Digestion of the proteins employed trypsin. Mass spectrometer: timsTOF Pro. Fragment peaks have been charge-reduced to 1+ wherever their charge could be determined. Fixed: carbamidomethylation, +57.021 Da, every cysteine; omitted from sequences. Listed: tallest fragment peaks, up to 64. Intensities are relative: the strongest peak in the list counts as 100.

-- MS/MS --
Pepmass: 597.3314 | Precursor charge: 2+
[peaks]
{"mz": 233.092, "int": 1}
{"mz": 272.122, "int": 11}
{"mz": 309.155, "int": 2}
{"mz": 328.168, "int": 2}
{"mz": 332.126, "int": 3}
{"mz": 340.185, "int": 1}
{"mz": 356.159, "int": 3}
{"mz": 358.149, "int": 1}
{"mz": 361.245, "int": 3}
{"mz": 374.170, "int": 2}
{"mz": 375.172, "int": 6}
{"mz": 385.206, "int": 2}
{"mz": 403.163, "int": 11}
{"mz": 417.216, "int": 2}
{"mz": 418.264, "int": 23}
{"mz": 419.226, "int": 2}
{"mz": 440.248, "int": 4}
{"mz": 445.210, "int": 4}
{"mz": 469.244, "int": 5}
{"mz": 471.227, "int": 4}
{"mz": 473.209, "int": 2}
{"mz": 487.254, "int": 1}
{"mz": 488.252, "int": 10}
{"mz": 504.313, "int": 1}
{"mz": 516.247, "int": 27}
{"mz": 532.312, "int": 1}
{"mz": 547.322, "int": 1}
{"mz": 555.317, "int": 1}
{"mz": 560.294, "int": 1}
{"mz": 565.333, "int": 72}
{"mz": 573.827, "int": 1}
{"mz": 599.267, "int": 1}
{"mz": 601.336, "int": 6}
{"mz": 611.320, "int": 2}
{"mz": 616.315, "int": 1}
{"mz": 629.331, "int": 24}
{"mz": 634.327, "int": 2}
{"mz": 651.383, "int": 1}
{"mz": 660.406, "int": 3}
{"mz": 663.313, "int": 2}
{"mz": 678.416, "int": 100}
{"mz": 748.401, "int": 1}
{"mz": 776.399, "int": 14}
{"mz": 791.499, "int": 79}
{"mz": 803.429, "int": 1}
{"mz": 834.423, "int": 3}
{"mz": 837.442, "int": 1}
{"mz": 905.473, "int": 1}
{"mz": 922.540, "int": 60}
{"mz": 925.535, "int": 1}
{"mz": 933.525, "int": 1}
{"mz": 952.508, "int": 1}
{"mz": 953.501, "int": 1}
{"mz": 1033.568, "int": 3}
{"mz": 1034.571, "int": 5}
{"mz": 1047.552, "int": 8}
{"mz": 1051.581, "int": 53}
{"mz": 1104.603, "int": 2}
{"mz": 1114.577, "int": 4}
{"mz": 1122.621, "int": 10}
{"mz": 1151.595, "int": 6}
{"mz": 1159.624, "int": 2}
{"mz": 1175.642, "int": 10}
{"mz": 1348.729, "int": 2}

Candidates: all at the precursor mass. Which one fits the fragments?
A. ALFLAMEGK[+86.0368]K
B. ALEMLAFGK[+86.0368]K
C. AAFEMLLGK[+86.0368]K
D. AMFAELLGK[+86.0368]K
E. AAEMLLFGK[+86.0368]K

E, peptide AAEMLLFGK[+86.0368]K. The number of matched b and y ions is 5 for A, 8 for B, 7 for C, 6 for D and 14 for E.

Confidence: good, 90%
Annotated peaks:
| m/z | ion |
|---|---|
| 272.12 | b3 |
| 332.13 | internal AEM |
| 361.25 | y2 |
| 374.17 | internal EML |
| 375.17 | a4 |
| 403.16 | b4 |
| 418.26 | y3 |
| 419.23 | internal FGK[+86.0368] |
| 445.21 | internal AEML |
| 487.25 | internal EMLL |
| 488.25 | a5 |
| 516.25 | b5 |
| 532.31 | internal LFGK[+86.0368] |
| 547.32 | y4-H2O |
| 565.33 | y4 |
| 601.34 | a6 |
| 611.32 | b6-H2O |
| 629.33 | b6 |
| 678.42 | y5 |
| 748.40 | a7 |
| 776.40 | b7 |
| 791.50 | y6 |
| 922.54 | y7 |
| 1033.57 | y8-H2O |
| 1047.55 | b9 |
| 1051.58 | y8 |
| 1104.60 | y9-H2O |
| 1122.62 | y9 |